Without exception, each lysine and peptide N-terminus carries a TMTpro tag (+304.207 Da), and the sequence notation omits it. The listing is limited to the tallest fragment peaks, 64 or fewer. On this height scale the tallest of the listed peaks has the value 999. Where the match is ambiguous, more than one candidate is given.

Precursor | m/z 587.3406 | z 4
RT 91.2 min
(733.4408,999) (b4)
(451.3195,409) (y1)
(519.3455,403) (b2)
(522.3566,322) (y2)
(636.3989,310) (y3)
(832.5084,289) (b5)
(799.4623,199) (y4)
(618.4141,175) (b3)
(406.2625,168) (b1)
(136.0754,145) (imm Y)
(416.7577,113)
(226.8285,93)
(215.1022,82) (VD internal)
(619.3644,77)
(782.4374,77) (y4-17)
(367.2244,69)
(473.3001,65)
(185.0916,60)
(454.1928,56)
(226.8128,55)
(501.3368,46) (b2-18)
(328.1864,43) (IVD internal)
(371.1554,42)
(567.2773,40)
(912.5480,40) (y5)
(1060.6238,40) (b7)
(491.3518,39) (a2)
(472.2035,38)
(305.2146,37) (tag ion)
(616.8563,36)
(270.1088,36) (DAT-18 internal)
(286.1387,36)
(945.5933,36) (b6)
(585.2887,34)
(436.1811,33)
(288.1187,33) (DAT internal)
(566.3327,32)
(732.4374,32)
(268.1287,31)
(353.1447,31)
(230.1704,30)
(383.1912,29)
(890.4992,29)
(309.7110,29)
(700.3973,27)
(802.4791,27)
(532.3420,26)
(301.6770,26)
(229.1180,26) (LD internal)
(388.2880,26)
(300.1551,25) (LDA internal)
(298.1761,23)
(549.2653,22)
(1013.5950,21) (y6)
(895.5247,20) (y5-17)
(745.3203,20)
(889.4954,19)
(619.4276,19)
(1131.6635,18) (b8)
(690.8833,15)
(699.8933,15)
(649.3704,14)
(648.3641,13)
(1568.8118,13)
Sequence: TIVDVLDATTTLYNAK
Confidence in the match: near certain, 99%
Alternative assignments: none found
Modifications: only the fixed ones | Molecular formula: C93[13C]14H178N20[15N]4O33 | Intensity explained: 74% | Backbone bonds with an ion: 14 of 15 | Observed mass: 2345.333 Da

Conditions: Proteolysis: trypsin. MS instrument: Orbitrap Fusion Lumos.